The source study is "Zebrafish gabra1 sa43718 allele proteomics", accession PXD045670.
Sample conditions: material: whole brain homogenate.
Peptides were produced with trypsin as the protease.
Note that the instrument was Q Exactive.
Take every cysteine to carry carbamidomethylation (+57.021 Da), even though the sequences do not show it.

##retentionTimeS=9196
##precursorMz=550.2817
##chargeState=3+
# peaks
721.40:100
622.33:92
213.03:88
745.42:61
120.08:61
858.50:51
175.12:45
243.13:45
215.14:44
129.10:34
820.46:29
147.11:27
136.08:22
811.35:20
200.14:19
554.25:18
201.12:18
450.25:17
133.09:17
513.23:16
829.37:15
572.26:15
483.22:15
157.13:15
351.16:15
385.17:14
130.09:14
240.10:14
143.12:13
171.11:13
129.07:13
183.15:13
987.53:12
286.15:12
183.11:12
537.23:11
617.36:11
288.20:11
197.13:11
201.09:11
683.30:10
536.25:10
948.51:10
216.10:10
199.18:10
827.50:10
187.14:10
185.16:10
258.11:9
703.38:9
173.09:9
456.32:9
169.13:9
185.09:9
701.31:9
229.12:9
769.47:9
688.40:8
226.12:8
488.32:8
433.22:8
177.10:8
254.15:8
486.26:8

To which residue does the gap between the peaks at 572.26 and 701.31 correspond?
Observed difference: 129.05. Matching residue: glutamate (E). Residue mass: 129.04.

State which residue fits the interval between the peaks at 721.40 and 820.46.
The residue matching the gap of 99.06 is valine (V), residue mass 99.07.

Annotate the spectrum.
[(175.12, "y1"), (450.25, "y3"), (622.33, "y5"), (721.40, "y6"), (820.46, "y7"), (948.51, "y8"), (216.10, "b2"), (572.26, "b6"), (701.31, "b7"), (829.37, "b8"), (286.15, "y2-NH3"), (433.22, "y3-NH3"), (703.38, "y6-H2O"), (483.22, "b5-H2O"), (554.25, "b6-H2O"), (683.30, "b7-H2O"), (811.35, "b8-H2O"), (385.17, "int(PSAE)"), (513.23, "int(PSAEQ)"), (120.08, "Imm-F")]

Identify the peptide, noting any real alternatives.
QSTPSAEQVVATFQR (firm)

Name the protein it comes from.
Prefoldin subunit 2 (pfdn2, Q1JPY6), residues 17 to 31.

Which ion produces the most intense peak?
m/z 721.40 = y6; the last 6 residues (VATFQR), charge 1+.